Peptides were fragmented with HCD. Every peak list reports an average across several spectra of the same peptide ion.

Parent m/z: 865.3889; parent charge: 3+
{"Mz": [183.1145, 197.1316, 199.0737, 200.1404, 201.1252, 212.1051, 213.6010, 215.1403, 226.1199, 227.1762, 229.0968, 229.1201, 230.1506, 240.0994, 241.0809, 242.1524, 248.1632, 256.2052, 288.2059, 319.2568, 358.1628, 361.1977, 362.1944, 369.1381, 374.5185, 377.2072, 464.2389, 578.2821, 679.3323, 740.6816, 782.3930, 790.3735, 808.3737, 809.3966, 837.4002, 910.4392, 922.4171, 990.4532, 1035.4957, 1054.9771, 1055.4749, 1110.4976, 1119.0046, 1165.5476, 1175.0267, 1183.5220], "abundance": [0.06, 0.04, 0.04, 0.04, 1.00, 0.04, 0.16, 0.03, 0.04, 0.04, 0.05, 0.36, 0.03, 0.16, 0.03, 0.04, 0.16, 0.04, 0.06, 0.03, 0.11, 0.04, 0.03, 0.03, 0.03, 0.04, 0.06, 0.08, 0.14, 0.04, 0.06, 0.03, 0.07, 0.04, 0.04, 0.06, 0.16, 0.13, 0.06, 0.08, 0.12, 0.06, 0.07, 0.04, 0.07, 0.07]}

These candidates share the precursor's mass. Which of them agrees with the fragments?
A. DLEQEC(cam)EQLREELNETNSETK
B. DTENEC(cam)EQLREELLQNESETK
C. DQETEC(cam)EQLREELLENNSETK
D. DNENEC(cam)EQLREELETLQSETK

A, that is, DLEQEC(cam)EQLREELNETNSETK. Match counts for b and y ions: 15 for A, 3 for B, 4 for C and 3 for D.

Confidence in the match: very strong, 99%
Assignments: 201.1252 = a2; 229.1201 = b2; 248.1632 = y2; 922.4171 = y8; 679.3323 = y6; 990.4532 = y16^2+; 1055.4749 = y17^2+ isotope; 358.1628 = b3; 578.2821 = y5; 1054.9771 = y17^2+; 1119.0046 = y18^2+; 1183.5220 = y19^2+; 808.3737 = y7; 1175.0267 = y19-17^2+; 1110.4976 = y18-17^2+; 1035.4957 = y9; 464.2389 = y4; 910.4392 = y15^2+; 837.4002 = y14-17^2+; 377.2072 = y3; 242.1524 = internal-QL; 790.3735 = y7-18; 230.1506 = y2-18